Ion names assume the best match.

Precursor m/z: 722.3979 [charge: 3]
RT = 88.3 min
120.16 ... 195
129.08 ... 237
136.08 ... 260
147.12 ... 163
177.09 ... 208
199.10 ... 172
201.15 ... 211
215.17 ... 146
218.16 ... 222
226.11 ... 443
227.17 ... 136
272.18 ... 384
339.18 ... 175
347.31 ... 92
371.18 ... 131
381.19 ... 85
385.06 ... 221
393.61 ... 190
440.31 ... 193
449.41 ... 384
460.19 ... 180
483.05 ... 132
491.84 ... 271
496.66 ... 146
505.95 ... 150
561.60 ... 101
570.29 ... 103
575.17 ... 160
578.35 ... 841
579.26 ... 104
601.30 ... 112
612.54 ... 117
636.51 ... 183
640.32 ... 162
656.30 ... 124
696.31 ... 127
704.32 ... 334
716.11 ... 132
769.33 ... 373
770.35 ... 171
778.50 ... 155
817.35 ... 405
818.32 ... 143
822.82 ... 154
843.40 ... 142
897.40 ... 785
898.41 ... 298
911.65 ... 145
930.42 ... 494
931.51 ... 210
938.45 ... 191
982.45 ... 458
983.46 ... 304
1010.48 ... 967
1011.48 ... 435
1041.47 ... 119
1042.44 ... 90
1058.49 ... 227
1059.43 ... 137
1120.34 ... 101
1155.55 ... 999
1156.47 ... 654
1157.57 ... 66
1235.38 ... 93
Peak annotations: y1 147.12, y2 218.16, y4 460.19, y5 575.17, y6 704.32, y7 817.35, y8 930.42, y9 1058.49, y10 1155.55, y10++ 578.35, b5 640.32, b6 769.33, b6++ 385.06, b7 897.40, b7++ 449.41, b8 1010.48, b8++ 505.95, y1-H2O 129.08, y9-NH3 1041.47, b3-NH3 381.19, a8 982.45, b6 iso1 770.35, y7 iso1 818.32, b7 iso1 898.41, y8 iso1 931.51, b8 iso1 1011.48, y9-NH3 iso1 1042.44, y9 iso1 1059.43, y10 iso1 1156.47
Peptide: LQRELEQLPQLLEDLEAK
P(correct): 99%
Mods: none
Molecular formula: C95H161N25O32
Mass error: -1.0 ppm
Explained intensity: 63%
Backbone bonds with an ion: 12 of 17
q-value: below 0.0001
Precursor neutral mass: 2164.172 Da

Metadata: Protease: trypsin. Data were collected with HCD fragmentation on Orbitrap Fusion. Fragment tolerance: 0.5 m/z.